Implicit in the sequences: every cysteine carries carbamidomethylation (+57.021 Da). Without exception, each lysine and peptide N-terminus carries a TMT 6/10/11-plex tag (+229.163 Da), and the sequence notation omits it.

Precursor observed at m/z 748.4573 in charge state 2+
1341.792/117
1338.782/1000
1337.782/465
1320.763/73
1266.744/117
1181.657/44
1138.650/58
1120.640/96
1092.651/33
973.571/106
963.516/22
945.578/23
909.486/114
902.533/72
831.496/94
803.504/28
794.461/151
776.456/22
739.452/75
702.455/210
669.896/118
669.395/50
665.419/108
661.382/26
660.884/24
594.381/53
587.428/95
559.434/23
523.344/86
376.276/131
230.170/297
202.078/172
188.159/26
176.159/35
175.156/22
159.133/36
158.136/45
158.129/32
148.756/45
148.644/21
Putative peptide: KDEAAFK
Confidence in the match: near certain, 99%
Modifications: only the fixed ones; Molecular formula: C60[13C]12H117N12[15N]3O18; Mass error: -0.9 ppm; Bonds covered: 6 of 6; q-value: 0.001; Order not shown by the fragments: none
Peak identities: 230.170 = cleaved tag, 376.276 = y1, 523.344 = y2, 559.434 = a1, 587.428 = b1, 594.381 = y3, 665.419 = y4, 702.455 = b2, 739.452 = p-H2O++, 776.456 = y5-H2O, 794.461 = y5, 803.504 = a3, 831.496 = b3, 902.533 = b4, 909.486 = y6, 945.578 = a5, 973.571 = b5, 1092.651 = a6, 1120.640 = b6

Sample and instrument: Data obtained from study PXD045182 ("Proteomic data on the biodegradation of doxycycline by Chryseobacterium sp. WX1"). Sampled organism(s): Chryseobacterium sp. P567. The sample: strain: WX1; material: cells; time: 24 h; medium: doxycycline degradation medium. Proteins were cut into peptides with trypsin. Precursors were fragmented using HCD; instrument: Orbitrap Exploris 480.